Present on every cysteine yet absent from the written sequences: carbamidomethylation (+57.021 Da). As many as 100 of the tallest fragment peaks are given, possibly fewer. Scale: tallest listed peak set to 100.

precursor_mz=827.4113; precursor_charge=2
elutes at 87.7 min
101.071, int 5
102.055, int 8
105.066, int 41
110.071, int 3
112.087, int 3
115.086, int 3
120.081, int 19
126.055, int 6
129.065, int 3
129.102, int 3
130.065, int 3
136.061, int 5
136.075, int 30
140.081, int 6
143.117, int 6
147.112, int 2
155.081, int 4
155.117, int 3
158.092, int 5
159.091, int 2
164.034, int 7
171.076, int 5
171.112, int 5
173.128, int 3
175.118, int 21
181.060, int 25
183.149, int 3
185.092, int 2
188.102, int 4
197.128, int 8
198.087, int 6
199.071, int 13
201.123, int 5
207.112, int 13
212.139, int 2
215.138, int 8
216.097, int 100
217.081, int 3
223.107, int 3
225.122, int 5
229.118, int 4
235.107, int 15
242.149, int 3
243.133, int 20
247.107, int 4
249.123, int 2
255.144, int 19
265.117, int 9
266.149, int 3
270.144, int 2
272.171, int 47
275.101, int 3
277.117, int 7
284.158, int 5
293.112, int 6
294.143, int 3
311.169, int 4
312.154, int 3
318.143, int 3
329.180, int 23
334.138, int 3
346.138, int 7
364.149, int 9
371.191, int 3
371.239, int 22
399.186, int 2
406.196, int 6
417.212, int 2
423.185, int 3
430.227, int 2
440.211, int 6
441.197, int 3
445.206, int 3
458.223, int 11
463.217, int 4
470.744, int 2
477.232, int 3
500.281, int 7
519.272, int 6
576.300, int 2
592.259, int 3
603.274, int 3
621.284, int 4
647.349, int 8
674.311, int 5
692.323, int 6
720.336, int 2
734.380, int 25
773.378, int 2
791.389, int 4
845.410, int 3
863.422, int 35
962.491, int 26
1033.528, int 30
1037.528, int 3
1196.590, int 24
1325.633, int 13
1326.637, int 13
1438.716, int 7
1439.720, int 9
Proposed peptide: SQLEYAVESFEVPR (0.99)
Modified residues: none
Monoisotopic mass: 1652.8046 Da
Precursor mass error: +2.1 ppm
Neutral mass: 1652.808 Da
Peaks accounted for: 101.071: immonium Q | 102.055: immonium E | 112.087: immonium R-NH3 | 120.081: immonium F | 136.075: immonium Y | 143.117: internal AV-CO | 158.092: y1-NH3 | 171.112: internal AV | 175.118: y1 | 188.102: a2 | 197.128: internal VP | 198.087: b2-H2O | 199.071: b2-NH3 | 201.123: internal VE-CO | 207.112: internal YA-CO | 215.138: internal LE-CO | 216.097: b2 | 217.081: internal ES | 225.122: internal LE-H2O | 229.118: internal VE | 235.107: internal YA | 242.149: internal QL | 243.133: internal LE | 249.123: internal FE-CO | 255.144: y2-NH3 | 265.117: internal EY-CO | 272.171: y2 | 275.101: internal EY-H2O | 277.117: internal FE | 293.112: internal EY | 311.169: b3-H2O | 312.154: b3-NH3 | 329.180: b3 | 346.138: internal EYA-H2O | 364.149: internal EYA | 371.191: internal QLE | 371.239: y3 | 406.196: internal LEY | 430.227: a4 | 440.211: b4-H2O | 441.197: b4-NH3 | 458.223: b4 | 463.217: internal EYAV | 477.232: internal LEYA | 500.281: y4 | 603.274: b5-H2O | 621.284: b5 | 647.349: y5 | 674.311: b6-H2O | 692.323: b6 | 734.380: y6 | 773.378: b7-H2O | 791.389: b7 | 845.410: y7-H2O | 863.422: y7 | 962.491: y8 | 1033.528: y9 | 1196.590: y10 | 1325.633: y11 | 1326.637: y11 M+1 | 1438.716: y12 | 1439.720: y12 M+1

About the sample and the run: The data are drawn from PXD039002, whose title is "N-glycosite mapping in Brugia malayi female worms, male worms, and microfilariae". Species sampled: Brugia malayi. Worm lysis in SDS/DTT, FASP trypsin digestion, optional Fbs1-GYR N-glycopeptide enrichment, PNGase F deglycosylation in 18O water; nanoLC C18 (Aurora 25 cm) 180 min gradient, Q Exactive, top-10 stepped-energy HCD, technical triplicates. Proteins were cut into peptides with trypsin. Mass spectrometer: Q Exactive. Fragmentation method: HCD.